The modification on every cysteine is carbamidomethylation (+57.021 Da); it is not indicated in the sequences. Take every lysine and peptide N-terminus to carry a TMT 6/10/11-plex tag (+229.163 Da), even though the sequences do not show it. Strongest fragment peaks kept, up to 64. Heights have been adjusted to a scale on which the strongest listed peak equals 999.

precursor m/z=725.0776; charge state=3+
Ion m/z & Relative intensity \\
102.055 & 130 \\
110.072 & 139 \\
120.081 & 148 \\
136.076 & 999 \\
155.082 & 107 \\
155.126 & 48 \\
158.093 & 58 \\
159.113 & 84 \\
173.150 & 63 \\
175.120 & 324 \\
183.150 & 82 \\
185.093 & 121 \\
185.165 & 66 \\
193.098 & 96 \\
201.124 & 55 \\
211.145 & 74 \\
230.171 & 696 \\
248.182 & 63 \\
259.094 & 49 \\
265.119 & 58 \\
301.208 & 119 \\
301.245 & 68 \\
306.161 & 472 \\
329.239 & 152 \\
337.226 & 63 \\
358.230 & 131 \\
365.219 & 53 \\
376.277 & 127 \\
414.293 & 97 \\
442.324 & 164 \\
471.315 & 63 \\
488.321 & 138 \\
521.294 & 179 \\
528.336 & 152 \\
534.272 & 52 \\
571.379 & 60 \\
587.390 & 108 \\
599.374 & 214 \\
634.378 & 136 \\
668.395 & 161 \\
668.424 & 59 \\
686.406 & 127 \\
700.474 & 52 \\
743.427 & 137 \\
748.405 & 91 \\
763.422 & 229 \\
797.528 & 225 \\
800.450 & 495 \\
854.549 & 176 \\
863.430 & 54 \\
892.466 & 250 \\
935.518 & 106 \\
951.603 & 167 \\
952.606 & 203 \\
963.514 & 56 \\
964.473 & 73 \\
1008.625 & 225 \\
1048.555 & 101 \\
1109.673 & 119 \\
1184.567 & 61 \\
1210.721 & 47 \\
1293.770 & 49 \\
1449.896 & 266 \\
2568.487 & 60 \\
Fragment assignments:
136.076  imm. Y
230.171  tag ion
800.450  b8
175.120  y1
1008.625  y10
797.528  y7
599.374  b5
854.549  y8
951.603  y9
668.395  b6-18
528.336  b4
488.321  y4
743.427  b7
686.406  b6
301.208  b1
1109.673  y11
587.390  y5
155.082  GP internal
935.518  a9
414.293  b2
183.150  PL-28 internal
211.145  PL internal
471.315  b3
571.379  a5
265.119  YT internal
158.093  y1-17
963.514  b9
201.124  SL internal
365.219  PGPL internal
700.474  y6
1210.721  y12
Ranking:
- ALGGASGGYTTGPGPLVSLLR (0.99)
Molecular formula: C94[13C]4H162N25[15N]O29 | Mass error: +0.2 ppm | Taxon: Homo sapiens

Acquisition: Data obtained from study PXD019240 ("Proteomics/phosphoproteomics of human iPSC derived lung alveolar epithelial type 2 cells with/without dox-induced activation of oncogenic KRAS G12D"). Sample source (organism): Homo sapiens. Sample details: strain: iPSC line with NKX2-1 GFP and SFTPC tdTomato reporters; material: iPSC-derived alveolar epithelial type 2 cells; genotype: doxycycline-inducible KRAS G12D in AAVS1; extract: whole proteome; tmt mix: doxycycline vs vehicle. Proteins were cut into peptides with trypsin. Instrument: Q Exactive HF-X. Multiply charged fragments may be listed at their singly charged m/z, since the data were charge-deconvoluted.